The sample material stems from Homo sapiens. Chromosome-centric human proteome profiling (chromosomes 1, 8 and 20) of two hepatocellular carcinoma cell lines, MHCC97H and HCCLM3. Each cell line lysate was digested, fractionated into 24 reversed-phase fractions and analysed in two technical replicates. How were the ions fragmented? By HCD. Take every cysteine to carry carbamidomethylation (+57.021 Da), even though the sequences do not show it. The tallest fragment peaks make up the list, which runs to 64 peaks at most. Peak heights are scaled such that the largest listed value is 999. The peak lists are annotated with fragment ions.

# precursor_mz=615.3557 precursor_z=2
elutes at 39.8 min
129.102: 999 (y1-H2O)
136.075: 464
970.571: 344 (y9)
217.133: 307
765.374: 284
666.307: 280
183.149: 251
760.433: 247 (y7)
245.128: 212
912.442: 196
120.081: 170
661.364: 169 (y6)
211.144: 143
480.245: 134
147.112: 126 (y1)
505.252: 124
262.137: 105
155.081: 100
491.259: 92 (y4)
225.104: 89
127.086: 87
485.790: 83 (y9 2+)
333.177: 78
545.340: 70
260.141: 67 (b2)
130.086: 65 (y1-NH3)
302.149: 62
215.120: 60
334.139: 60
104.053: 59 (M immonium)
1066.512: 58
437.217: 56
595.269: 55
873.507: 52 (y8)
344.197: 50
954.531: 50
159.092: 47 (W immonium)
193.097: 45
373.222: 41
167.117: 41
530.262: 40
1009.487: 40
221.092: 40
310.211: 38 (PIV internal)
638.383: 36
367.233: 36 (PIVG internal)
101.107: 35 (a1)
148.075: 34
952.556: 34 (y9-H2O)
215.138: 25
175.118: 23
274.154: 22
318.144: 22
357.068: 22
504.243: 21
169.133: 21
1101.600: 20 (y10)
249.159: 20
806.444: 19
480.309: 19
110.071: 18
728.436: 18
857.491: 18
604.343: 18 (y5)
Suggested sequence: KMPIVGLGTWK
Confidence: 99%
Formula: C58H96N14O13S | Calculated monoisotopic mass: 1228.7002 Da | Matched intensity: 38% | From protein: Aldo-keto reductase family 1 member B10 (AKR1B10, O60218) | Protein positions: 12-22 | Protein's organism: Homo sapiens | Measured neutral mass: 1228.697 Da | Residues whose order the peaks leave open: G8-W10